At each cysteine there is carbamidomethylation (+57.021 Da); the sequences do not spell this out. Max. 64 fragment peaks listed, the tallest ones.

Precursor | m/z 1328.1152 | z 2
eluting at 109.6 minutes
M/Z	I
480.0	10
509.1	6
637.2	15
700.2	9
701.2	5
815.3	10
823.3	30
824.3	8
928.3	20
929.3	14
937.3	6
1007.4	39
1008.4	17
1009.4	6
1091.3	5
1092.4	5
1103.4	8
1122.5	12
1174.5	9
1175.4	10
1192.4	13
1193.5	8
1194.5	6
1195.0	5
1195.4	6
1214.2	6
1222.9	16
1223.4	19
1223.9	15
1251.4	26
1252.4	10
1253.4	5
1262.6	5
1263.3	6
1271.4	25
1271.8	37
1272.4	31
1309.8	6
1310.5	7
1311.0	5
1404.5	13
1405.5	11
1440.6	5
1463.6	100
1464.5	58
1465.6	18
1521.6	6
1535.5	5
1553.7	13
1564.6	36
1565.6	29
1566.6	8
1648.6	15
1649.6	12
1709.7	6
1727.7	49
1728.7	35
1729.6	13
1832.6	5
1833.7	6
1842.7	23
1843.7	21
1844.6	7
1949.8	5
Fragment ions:
- 637.2: y5+
- 823.3: y6+
- 1007.4: y8+
- 1122.5: y9+
- 1251.4: y10+
- 1463.6: y12+
- 1564.6: y13+
- 1727.7: y14+
- 1842.7: y15+
- 1195.0: y20++
- 1223.4: y21++
- 1271.8: y22++
- 480.0: b5+
- 928.3: b9+
- 1091.3: b10+
- 1192.4: b11+
- 1404.5: b13+
- 1648.6: b15+
- 1832.6: b17+
- 1709.7: y14-H2O+
- 1262.6: y22-H2O++
- 1174.5: b11-H2O+
- 509.1: a6+
- 824.3: y6+ M+1
- 929.3: b9+ M+1
- 1008.4: y8+ M+1
- 1193.5: b11+ M+1
- 1252.4: y10+ M+1
- 1405.5: b13+ M+1
- 1464.5: y12+ M+1
- 1565.6: y13+ M+1
- 1649.6: b15+ M+1
- 1728.7: y14+ M+1
- 1833.7: b17+ M+1
- 1843.7: y15+ M+1
Possible identities:
- LPGPDGLYDYTPDEDAIWGELYR	99%
Mods: none
Chemical formula: C122H171N27O40
Error: -0.7 ppm
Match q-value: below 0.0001
Residues whose order the peaks leave open: P4-D5, G6-Y8, P12-D13, A16-I17, G19-R23

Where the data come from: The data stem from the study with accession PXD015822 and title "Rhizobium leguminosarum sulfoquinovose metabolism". The sample originates from Rhizobium cf. leguminosarum. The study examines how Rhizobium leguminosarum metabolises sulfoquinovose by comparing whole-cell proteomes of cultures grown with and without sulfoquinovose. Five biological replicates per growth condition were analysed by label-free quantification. Conditions of this sample: material: whole cell lysate; treatment: sulfoquinovose. The protease here was trypsin. MS2 spectra: CID, acquired on LTQ Orbitrap Elite. Expect fragment mass errors of up to 0.5 m/z.